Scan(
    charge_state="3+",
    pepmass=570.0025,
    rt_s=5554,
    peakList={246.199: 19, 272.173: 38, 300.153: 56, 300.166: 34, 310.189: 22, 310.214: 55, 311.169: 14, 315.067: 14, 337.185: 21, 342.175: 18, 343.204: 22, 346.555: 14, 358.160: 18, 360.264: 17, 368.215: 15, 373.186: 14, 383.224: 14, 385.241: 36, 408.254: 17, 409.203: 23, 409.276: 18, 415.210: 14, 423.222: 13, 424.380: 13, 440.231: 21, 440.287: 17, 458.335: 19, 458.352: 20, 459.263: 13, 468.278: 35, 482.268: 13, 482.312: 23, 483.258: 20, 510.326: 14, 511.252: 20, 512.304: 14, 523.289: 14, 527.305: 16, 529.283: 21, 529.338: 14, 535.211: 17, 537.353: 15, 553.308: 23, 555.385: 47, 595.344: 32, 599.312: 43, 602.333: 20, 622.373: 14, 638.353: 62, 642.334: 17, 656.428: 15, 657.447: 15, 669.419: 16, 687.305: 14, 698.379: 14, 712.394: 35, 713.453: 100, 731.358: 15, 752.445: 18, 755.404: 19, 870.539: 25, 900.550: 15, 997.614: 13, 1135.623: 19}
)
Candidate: WLLDALPSVGTPVIVK
Match confidence: weak
Lower-ranked matches: WILDALPSVGTPVIVK, weak
Leucine and isoleucine cannot be told apart here.
Neutral mass: 1706.986 Da
Ions assigned, assuming the first: 272.173: a(2) | 300.153: internal LDA | 300.166: b(2) | 409.276: internal PVIV | 458.335: y(4) | 555.385: y(5) | 599.312: b(5) | 656.428: y(6) | 712.394: b(6) | 713.453: y(7) | 752.445: y(15)-H2O++ | 1135.623: b(11)-H2O

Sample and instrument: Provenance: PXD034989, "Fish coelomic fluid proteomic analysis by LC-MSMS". For digestion, trypsin was used. Run on timsTOF Pro.